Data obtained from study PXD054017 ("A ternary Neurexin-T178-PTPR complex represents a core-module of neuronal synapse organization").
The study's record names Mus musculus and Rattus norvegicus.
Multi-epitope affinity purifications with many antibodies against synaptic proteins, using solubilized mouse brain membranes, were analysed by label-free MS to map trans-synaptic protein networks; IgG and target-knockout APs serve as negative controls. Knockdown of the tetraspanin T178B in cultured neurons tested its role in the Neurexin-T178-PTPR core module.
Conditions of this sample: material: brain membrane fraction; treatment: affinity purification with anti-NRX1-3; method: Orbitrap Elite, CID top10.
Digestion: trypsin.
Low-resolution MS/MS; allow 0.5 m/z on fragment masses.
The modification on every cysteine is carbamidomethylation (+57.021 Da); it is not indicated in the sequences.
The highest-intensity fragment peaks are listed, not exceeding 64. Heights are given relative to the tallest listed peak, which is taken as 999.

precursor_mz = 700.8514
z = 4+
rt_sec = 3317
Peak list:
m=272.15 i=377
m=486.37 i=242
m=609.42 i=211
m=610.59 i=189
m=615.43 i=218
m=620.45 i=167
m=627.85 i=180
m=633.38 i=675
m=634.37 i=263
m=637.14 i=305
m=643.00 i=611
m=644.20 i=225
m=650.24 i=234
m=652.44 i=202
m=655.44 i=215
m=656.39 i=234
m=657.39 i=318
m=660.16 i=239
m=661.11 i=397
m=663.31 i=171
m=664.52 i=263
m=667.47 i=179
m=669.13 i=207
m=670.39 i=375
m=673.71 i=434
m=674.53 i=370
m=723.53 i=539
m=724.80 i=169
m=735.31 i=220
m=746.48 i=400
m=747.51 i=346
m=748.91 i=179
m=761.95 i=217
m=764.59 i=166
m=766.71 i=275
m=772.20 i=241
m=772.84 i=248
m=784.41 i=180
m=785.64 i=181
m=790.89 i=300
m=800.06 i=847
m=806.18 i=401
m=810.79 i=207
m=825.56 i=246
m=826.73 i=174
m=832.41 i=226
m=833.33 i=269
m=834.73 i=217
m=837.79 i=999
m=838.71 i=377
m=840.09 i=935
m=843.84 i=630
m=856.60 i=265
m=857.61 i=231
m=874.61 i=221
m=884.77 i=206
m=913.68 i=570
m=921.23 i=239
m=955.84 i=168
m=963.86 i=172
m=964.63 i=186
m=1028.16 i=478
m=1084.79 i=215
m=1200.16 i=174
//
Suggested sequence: MHQGQLEIDKSPEGQFTQLM[Oxidation]TLPR
Probability: 99%
Other contenders: none
Modified residues: oxidation on M20
Molecular formula: C120H194N34O39S2
Calculated monoisotopic mass: 2799.3684 Da
Precursor error: +2.9 ppm
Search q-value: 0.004
Measured neutral mass: 2799.376 Da
Residues whose order the peaks leave open: M1-K10, S11-Q15, P23-R24
Identified fragments:
272.15: y2
486.37: y4
615.43: y5-H2O
633.38: y5
634.37: y5 iso1
723.53: b19 3+
746.48: y6
806.18: b21 3+
810.79: y14 2+
840.09: b15 2+
843.84: b22 3+
856.60: y7-H2O
874.61: y7
913.68: b16 2+
963.86: b17 2+
1028.16: b18 2+
1084.79: b19 2+